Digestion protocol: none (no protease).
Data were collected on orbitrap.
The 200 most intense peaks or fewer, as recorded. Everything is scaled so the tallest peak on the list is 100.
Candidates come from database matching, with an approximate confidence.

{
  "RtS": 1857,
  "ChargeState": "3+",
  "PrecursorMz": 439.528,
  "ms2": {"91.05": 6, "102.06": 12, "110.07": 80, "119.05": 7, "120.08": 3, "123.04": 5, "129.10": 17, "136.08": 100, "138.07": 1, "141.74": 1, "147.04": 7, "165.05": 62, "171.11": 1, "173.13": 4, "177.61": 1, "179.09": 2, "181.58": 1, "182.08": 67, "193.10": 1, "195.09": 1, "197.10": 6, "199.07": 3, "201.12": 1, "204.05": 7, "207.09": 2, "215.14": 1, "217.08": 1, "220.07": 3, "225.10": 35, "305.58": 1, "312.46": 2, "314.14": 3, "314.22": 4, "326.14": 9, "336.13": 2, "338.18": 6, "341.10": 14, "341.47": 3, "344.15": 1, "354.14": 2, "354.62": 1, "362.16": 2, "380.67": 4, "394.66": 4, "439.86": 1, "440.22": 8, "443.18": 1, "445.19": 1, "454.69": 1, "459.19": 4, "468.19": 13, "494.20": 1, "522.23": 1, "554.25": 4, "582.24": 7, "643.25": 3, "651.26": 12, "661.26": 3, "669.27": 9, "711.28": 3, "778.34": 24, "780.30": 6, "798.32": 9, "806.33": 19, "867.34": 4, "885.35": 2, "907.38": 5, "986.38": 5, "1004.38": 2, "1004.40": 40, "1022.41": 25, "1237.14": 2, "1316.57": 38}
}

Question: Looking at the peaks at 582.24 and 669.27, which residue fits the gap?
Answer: The residue mass of serine (S) is 87.03, which matches the gap of 87.03.

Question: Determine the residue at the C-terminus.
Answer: Tyrosine, Y.

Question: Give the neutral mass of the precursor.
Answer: From (m/z − 1.00728) × 3 we get 1315.562 Da.

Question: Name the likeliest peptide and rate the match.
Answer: HSHGYSHESLY
Reliability: very high
Runners-up: none found

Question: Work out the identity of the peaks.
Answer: {"182.08": "y1", "225.10": "b2", "362.16": "b3", "181.58": "b3²⁺", "582.24": "b5", "669.27": "b6", "806.33": "b7", "468.19": "b8²⁺", "1022.41": "b9", "207.09": "b2-H2O", "344.15": "b3-H2O", "651.26": "b6-H2O", "326.14": "b6-H2O²⁺", "394.66": "b7-H2O²⁺", "459.19": "b8-H2O²⁺", "1004.40": "b9-H2O", "197.10": "a2", "554.25": "a5", "778.34": "a7", "1316.57": "parent", "173.13": "SL-CO internal", "195.09": "HG internal", "199.07": "ES-H2O internal", "201.12": "SL internal", "217.08": "ES internal", "336.13": "SHE-H2O internal", "354.14": "SHE internal", "445.19": "SHGY internal", "102.06": "immonium E", "110.07": "immonium H", "136.08": "immonium Y"}

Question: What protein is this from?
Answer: Zinc transporter SLC39A7 (SLC39A7, Q92504), residues 92 to 102.